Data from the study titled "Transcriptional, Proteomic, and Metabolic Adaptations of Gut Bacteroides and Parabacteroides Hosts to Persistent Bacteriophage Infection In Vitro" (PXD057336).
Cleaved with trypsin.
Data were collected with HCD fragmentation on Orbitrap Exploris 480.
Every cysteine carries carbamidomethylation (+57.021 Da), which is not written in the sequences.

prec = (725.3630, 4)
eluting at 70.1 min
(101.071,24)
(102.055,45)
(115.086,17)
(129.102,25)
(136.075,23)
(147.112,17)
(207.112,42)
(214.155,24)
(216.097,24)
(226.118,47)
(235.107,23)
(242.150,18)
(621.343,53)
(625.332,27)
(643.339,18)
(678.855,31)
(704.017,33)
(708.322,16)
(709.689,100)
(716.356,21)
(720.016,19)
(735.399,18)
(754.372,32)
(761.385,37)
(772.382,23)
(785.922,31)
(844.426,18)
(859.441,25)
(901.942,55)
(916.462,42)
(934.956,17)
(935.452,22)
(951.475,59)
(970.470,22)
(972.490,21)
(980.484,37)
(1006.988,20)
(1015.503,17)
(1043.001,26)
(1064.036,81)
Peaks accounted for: 709.689: y_18+++ | 1064.036: y_18++ | 951.475: y_16++ | 901.942: y_15++ | 226.118: internal PQ | 102.055: immonium E | 207.112: internal SF-CO | 761.385: y_6+ | 754.372: b_8-H2O+ | 625.332: b_7-H2O+ | 129.102: y_1-H2O+ | 214.155: a_2+ | 216.097: internal NT | 101.071: a_1+ | 772.382: b_8+ | 235.107: internal SF | 1006.988: y_17-NH3++ | 643.339: b_7+ | 844.426: y_14++ | 242.150: b_2+ | 1015.503: y_17++ | 147.112: y_1+
Candidate: QLSASGVEPQVDNLNTHSFLPKEEMK - probable
Modified residues: none; Chemical formula: C125H200N34O43S; Calculated monoisotopic mass: 2897.4229 Da; Precursor error: -0.0 ppm; Matched intensity: 62%; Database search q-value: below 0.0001; Neutral mass: 2897.423 Da